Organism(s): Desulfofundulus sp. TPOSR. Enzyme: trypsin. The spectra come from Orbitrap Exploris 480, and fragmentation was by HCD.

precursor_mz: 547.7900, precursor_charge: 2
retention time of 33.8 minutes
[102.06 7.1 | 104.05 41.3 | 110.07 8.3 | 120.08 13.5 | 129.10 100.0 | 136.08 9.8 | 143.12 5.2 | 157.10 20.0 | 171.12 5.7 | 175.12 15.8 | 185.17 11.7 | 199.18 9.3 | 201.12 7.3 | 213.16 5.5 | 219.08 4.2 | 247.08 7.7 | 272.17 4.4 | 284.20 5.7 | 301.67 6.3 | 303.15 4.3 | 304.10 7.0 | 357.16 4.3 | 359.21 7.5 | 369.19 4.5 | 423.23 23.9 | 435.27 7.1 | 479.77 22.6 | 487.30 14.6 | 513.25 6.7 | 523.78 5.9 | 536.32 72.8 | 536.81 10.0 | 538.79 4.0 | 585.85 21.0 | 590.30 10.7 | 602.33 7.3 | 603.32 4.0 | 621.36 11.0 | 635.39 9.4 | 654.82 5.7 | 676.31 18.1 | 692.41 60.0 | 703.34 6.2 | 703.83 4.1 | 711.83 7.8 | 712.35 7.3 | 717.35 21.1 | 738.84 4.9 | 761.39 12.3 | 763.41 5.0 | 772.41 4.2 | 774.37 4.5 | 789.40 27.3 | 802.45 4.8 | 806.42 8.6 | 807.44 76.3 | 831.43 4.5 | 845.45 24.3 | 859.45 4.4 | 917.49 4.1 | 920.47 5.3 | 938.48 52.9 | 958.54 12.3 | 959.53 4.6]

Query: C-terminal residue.
Arginine, written R.

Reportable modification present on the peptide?
Negative.

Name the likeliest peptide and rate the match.
GVMDGVTFLR (confident)

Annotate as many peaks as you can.
104.05 = imm(M); 120.08 = imm(F); 129.10 = a2; 157.10 = b2; 175.12 = y1; 201.12 = VT internal; 247.08 = MD internal; 304.10 = MDG internal; 435.27 = y3; 536.32 = y4; 538.79 = precursor-18^2; 635.39 = y5; 692.41 = y6; 807.44 = y7; 920.47 = b9; 938.48 = y8
Apparently also in the isolation window: RPDGSYIKFDENAAVIIKDDKSPR (5+, m/z 547.69): 272.17 = y2; 359.21 = y3; 369.19 = b3; 487.30 = y4; 513.25 = b5; 602.33 = y5; 676.31 = b6; 717.35 = y6; 845.45 = y7; 917.49 = b8; 958.54 = y8